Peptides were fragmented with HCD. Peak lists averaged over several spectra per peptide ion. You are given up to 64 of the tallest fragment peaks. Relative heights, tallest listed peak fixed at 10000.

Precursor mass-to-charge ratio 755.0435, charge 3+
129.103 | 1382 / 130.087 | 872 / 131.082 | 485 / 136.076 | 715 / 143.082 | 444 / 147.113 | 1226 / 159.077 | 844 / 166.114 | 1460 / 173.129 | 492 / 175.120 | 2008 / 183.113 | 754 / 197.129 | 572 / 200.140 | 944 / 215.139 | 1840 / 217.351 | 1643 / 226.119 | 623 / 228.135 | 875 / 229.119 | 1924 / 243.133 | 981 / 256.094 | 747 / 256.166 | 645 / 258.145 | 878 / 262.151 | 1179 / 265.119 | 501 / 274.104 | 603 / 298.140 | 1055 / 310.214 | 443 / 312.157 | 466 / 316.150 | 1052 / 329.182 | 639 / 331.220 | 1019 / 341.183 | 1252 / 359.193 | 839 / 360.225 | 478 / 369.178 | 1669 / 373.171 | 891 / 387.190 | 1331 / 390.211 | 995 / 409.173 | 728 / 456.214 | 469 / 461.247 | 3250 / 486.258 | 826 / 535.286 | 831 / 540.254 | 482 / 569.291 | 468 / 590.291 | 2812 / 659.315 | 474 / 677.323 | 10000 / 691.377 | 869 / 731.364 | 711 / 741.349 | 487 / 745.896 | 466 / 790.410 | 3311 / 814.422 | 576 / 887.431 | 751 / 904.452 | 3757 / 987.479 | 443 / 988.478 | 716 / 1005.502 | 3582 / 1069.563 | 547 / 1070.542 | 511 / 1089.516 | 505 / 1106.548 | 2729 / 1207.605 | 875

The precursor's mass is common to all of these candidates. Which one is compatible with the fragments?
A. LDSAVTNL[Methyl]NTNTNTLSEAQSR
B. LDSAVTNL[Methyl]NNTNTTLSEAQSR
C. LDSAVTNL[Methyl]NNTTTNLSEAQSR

C, sequence LDSAVTNL[Methyl]NNTTTNLSEAQSR.

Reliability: 99%
Ion assignments: 131.082 int SA-CO, 159.077 int SA, 175.120 y1, 200.140 int NL-CO, 228.135 int NL, 229.119 b2, 256.094 int DSA-H2O, 258.145 int SAV, 262.151 y2, 274.104 int DSA, 298.140 b3-H2O, 316.150 b3, 329.182 int TNL, 359.193 a4, 369.178 b4-H2O, 373.171 int DSAV, 387.190 b4, 390.211 y3, 461.247 y4, 486.258 b5, 569.291 b6-H2O, 590.291 y5, 659.315 y6-H2O, 677.323 y6, 790.410 y7, 887.431 y8-NH3, 904.452 y8, 987.479 y9-H2O, 988.478 y9-NH3, 1005.502 y9, 1089.516 y10-NH3, 1106.548 y10, 1207.605 y11